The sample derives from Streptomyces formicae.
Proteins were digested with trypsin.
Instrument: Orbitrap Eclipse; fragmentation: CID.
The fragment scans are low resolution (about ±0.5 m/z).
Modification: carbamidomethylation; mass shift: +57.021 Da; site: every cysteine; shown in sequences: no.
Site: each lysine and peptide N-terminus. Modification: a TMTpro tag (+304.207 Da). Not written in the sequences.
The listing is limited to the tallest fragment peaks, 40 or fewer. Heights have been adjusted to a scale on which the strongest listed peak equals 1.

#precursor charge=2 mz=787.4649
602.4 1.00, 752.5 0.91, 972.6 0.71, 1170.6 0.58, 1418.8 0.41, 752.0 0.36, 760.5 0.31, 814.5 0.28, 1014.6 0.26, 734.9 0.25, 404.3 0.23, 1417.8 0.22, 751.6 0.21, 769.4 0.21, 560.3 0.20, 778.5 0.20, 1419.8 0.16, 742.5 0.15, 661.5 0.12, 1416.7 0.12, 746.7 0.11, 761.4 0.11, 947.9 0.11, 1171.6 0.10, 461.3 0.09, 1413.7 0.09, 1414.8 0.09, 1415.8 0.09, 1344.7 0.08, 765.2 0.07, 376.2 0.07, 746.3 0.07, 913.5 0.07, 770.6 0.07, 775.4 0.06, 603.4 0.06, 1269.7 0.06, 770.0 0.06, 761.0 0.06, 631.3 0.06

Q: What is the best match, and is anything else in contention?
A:
1. VGVTVPDVGTGLR, 0.99

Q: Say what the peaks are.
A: y6 (602.4); y8 (814.5); y9 (913.5); y10 (1014.6); y12 (1170.6); b1 (404.3); b2 (461.3); b3 (560.3); b4 (661.5); b5 (760.5); b7 (972.6); b5-H2O (742.5); b11-NH3 (1269.7); a1 (376.2); precursor-H2O++ (778.5); y6 13C (603.4); y12 13C (1171.6)

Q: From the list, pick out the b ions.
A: b1, b2, b3, b4, b5 and b7.

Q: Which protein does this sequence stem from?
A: aldehyde dehydrogenase (NAD(+)) (KY5_7872c, A0A291QM19), residues 23 to 35.